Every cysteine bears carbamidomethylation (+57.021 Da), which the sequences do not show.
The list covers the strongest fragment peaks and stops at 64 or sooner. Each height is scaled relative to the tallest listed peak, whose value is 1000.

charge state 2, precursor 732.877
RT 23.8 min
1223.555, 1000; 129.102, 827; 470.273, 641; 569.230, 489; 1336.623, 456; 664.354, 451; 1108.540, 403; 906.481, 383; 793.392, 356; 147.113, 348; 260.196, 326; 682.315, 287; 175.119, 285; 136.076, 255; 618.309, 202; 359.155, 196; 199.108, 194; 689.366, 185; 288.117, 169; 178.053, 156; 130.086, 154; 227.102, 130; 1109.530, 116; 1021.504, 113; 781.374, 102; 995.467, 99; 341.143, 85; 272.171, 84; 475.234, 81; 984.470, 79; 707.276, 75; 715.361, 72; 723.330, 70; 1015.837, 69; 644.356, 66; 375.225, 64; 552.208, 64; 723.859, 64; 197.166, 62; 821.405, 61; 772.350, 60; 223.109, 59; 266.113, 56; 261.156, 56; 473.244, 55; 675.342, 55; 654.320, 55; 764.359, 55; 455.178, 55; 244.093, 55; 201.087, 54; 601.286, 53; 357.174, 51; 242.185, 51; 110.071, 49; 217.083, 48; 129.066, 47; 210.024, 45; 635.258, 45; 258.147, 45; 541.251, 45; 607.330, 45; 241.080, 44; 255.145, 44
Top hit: KLDSDLEGHPTPR (99%)
PTMs: none
Chemical formula: C62H101N19O22
Explained intensity: 45%
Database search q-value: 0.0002
Measured neutral mass: 1463.739 Da
Fragment annotation: 110.071 -> imm H; 175.119 -> y1; 199.108 -> int PT; 242.185 -> b2; 255.145 -> y2-NH3; 272.171 -> y2; 470.273 -> y4; 541.251 -> b5-H2O; 607.330 -> y5; 664.354 -> y6; 723.859 -> p-H2O++; 793.392 -> y7; 906.481 -> y8; 995.467 -> b9; 1021.504 -> y9; 1108.540 -> y10; 1223.555 -> y11; 1336.623 -> y12

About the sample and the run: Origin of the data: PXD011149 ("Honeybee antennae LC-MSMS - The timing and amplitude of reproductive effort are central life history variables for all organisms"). This one is from Apis mellifera. Digest: trypsin. The measurements were made on Q Exactive.